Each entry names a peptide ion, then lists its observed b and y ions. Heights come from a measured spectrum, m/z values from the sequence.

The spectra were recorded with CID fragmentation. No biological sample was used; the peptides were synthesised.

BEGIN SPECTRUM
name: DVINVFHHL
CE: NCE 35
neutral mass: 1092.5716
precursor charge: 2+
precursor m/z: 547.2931
> 215.103 215 (b2)
> 269.161 239 (y2)
> 277.148 3 (y4 2+)
> 328.187 121 (b3)
> 383.703 62 (y6 2+)
> 406.220 161 (y3)
> 440.245 999 (y7 2+)
> 442.230 170 (b4)
> 481.746 253 (b8 2+)
> 489.780 85 (y8 2+)
> 541.298 73 (b5)
> 553.288 141 (y4)
> 652.357 282 (y5)
> 688.366 38 (b6)
> 766.399 726 (y6)
> 825.425 68 (b7)
> 879.484 303 (y7)
> 962.484 43 (b8)
END SPECTRUM

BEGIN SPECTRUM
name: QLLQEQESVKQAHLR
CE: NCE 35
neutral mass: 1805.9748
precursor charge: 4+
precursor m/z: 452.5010
> 142.425 1 (y3 3+)
> 166.105 1 (y4 3+)
> 175.119 16 (y1)
> 213.135 19 (y3 2+)
> 242.150 99 (b2)
> 248.653 12 (y4 2+)
> 284.512 16 (y7 3+)
> 288.203 62 (y2)
> 312.682 12 (y5 2+)
> 313.523 187 (y8 3+)
> 355.234 62 (b3)
> 356.537 66 (y9 3+)
> 376.730 99 (y6 2+)
> 399.223 358 (y10 3+)
> 425.262 59 (y3)
> 426.264 178 (y7 2+)
> 442.237 916 (y11 3+)
> 469.780 663 (y8 2+)
> 483.293 21 (b4)
> 484.923 999 (y12 3+)
> 496.299 48 (y4)
> 522.618 791 (y13 3+)
> 534.301 812 (y9 2+)
> 544.962 7 (b14 3+)
> 560.313 12 (y14 3+)
> 592.320 5 (b10 2+)
> 612.335 45 (b5)
> 624.358 42 (y5)
> 656.349 3 (b11 2+)
> 662.852 179 (y11 2+)
> 691.867 1 (b12 2+)
> 726.881 29 (y12 2+)
> 740.394 7 (b6)
> 752.453 15 (y6)
> 851.521 29 (y7)
> 938.553 3 (y8)
> 1055.537 1 (b9)
> 1067.596 1 (y9)
END SPECTRUM

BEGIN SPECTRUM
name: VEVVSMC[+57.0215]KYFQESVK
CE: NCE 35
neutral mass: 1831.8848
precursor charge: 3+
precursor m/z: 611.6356
> 229.118 113 (b2)
> 246.181 1 (y2)
> 295.661 1 (y5 2+)
> 328.187 52 (b3)
> 333.213 2 (y3)
> 369.195 3 (y6 2+)
> 427.255 18 (b4)
> 450.727 15 (y7 2+)
> 462.256 4 (y4)
> 467.230 3 (b8 2+)
> 514.287 36 (b5)
> 548.762 9 (b9 2+)
> 590.314 25 (y5)
> 594.790 34 (y9 2+)
> 622.296 2 (b10 2+)
> 645.328 8 (b6)
> 660.310 44 (y10 2+)
> 686.325 4 (b11 2+)
> 703.826 236 (y11 2+)
> 737.383 19 (y6)
> 753.360 311 (y12 2+)
> 794.363 13 (b13 2+)
> 802.894 999 (y13 2+)
> 805.358 9 (b7)
> 843.897 3 (b14 2+)
> 867.415 121 (y14 2+)
> 900.446 9 (y7)
> 933.453 4 (b8)
> 1028.541 1 (y8)
> 1096.517 4 (b9)
> 1243.585 1 (b10)
END SPECTRUM

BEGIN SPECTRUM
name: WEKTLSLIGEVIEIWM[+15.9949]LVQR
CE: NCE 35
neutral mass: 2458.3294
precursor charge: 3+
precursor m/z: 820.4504
> 258.169 13 (y4 2+)
> 303.178 535 (y2)
> 316.129 35 (b2)
> 373.198 42 (b6 2+)
> 402.246 546 (y3)
> 424.726 46 (y6 2+)
> 444.224 118 (b3)
> 481.268 73 (y7 2+)
> 486.282 98 (b8 2+)
> 515.330 910 (y4)
> 545.272 96 (b4)
> 545.789 96 (y8 2+)
> 579.314 61 (b10 2+)
> 602.331 175 (y9 2+)
> 651.866 99 (y10 2+)
> 658.356 89 (b5)
> 662.365 679 (y5)
> 685.390 350 (b12 2+)
> 716.387 176 (y11 2+)
> 744.898 175 (y12 2+)
> 745.388 349 (b6)
> 749.911 180 (b13 2+)
> 801.440 194 (y13 2+)
> 806.453 425 (b14 2+)
> 848.445 908 (y6)
> 858.472 204 (b7)
> 899.493 268 (b15 2+)
> 961.529 360 (y7)
> 971.556 190 (b8)
> 973.011 407 (b16 2+)
> 1008.564 43 (y17 2+)
> 1028.578 39 (b9)
> 1029.553 485 (b17 2+)
> 1072.611 111 (y18 2+)
> 1079.087 877 (b18 2+)
> 1090.571 365 (y8)
> 1143.116 999 (b19 2+)
> 1157.620 140 (b10)
> 1203.655 213 (y9)
> 1256.688 105 (b11)
> 1302.724 28 (y10)
> 1369.773 58 (b12)
> 1431.766 9 (y11)
> 1498.815 59 (b13)
> 1601.872 7 (y13)
> 1611.899 52 (b14)
> 1714.956 23 (y14)
END SPECTRUM

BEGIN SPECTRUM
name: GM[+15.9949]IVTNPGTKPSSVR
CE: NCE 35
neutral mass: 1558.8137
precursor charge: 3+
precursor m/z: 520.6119
> 175.119 4 (y1)
> 181.113 1 (y3 2+)
> 205.064 217 (b2)
> 273.156 5 (y5 2+)
> 274.187 2 (y2)
> 318.148 180 (b3)
> 337.203 5 (y6 2+)
> 361.219 2 (y3)
> 387.727 3 (y7 2+)
> 416.238 6 (y8 2+)
> 417.217 117 (b4)
> 448.251 9 (y4)
> 464.764 51 (y9 2+)
> 545.304 27 (y5)
> 572.309 530 (y11 2+)
> 600.308 3 (b12 2+)
> 621.844 827 (y12 2+)
> 632.307 9 (b6)
> 673.399 11 (y6)
> 678.386 999 (y13 2+)
> 693.358 5 (b14 2+)
> 729.360 2 (b7)
> 774.447 7 (y7)
> 786.381 1 (b8)
> 831.468 2 (y8)
> 887.429 3 (b9)
> 928.521 5 (y9)
> 1015.524 1 (b10)
> 1143.612 1 (y11)
END SPECTRUM